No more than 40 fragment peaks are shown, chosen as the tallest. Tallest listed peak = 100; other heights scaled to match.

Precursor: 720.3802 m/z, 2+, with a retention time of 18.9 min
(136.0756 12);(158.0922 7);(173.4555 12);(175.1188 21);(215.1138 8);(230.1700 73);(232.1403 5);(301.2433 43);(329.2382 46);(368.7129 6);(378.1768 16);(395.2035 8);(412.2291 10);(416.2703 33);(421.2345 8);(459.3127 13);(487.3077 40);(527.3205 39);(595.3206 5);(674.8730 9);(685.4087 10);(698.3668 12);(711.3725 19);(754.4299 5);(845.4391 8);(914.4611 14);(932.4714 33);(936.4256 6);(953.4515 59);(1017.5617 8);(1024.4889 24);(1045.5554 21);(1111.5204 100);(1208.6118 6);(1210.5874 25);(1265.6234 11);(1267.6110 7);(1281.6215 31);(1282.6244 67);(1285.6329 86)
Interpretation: (tmt)-VSAPTC(cam)SIYGR, 99%
PTMs: a TMT 6/10/11-plex tag on the N-terminus and carbamidomethylation on C6; Calculated monoisotopic mass: 1438.7441 Da; Precursor error: +1.2 ppm; Intensity explained: 66%; Bonds covered: 9 of 10; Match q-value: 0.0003; Organism: Homo sapiens; Order not fixed by the main ion series: P4-T5
Assignments: 136.0756 -> Y immonium, 158.0922 -> y1-NH3, 175.1188 -> y1, 215.1138 -> y2-NH3, 230.1700 -> cleaved tag, 232.1403 -> y2, 301.2433 -> a1, 329.2382 -> b1, 378.1768 -> y6++, 395.2035 -> y3, 416.2703 -> b2, 459.3127 -> a3, 487.3077 -> b3, 595.3206 -> y5, 685.4087 -> b5, 711.3725 -> precursor-H2O++, 845.4391 -> b6, 914.4611 -> b7-H2O, 932.4714 -> b7, 936.4256 -> y8-NH3, 953.4515 -> y8, 1017.5617 -> a8, 1024.4889 -> y9, 1045.5554 -> b8, 1111.5204 -> y10, 1208.6118 -> b9

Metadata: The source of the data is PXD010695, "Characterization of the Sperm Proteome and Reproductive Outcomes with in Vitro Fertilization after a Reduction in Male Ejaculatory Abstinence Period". The sample originates from Homo sapiens. The sample: material: sperm from semen; clinical group: normal. The proteins underwent trypsin digestion. Peptides were fragmented with HCD and the spectra were recorded on Orbitrap Fusion.